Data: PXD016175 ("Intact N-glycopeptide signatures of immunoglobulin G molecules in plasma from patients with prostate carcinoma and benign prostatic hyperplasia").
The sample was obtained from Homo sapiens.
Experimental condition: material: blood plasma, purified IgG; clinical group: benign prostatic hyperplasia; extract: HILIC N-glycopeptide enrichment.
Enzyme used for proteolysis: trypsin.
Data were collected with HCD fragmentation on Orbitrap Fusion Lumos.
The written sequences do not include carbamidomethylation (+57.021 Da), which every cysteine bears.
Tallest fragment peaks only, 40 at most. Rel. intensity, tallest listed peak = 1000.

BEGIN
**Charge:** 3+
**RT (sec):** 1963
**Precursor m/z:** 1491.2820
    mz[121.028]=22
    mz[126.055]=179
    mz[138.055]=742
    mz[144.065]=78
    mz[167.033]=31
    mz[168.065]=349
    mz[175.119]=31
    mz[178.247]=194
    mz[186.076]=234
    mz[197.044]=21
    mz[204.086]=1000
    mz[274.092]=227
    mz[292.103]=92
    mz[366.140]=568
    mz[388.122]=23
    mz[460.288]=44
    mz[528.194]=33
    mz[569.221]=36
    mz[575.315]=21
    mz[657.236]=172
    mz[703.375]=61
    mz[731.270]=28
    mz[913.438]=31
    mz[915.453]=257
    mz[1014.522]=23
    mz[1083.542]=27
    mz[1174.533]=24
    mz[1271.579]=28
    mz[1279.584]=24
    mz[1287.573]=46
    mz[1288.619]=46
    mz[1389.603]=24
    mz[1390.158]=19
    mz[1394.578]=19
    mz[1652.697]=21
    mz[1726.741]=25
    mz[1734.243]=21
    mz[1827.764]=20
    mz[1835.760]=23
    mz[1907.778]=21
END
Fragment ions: no ion series assigned
Matches: no peptide assigned